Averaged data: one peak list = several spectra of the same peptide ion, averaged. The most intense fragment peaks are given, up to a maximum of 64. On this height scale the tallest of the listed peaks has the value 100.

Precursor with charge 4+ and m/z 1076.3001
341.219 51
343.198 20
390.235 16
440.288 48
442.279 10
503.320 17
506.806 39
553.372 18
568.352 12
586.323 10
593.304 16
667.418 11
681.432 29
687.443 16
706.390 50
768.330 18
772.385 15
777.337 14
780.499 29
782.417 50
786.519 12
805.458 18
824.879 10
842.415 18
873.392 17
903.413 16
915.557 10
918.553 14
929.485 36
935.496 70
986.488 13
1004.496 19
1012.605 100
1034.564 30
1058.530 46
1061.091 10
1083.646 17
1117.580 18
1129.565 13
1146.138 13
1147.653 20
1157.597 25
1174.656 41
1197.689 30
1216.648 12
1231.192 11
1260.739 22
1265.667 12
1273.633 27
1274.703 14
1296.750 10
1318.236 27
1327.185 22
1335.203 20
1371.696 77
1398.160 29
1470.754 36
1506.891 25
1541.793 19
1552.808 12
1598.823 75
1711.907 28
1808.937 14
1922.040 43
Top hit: DGKLTAGEMQ[+0.9840]GGC[+57.0215]FTISSIGGLGTTHFAPIVNAPEVAILGVSK (probable, 90%)
PTMs: deamidation on Q10 and carbamidomethylation on C13
Bond coverage: 19 of 42
Protein: Dihydrolipoyllysine-residue acetyltransferase component of pyruvate dehydrogenase complex (aceF, P06959)
Protein positions: 535-577
Protein's organism: Escherichia coli
Annotation: y10+ (1012.605); y32-NH3++ (1598.823); internal IGGL (341.219); y24++ (1174.656); y10++ (506.806); y12+ (1197.689); y27++ (1318.236); y15+ (1506.891); internal LTAG (343.198); y5+ (503.320); y11+ (1083.646); y7+ (687.443); y4+ (390.235); b9+ (903.413); b8+ (772.385); y26++ (1274.703); y23++ (1146.138); y8+ (786.519); y25++ (1231.192); b6+ (586.323); y13+ (1296.750); y21++ (1061.091); y9+ (915.557)

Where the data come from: The sample analysed here came from Escherichia coli. Ion dissociation was performed by HCD.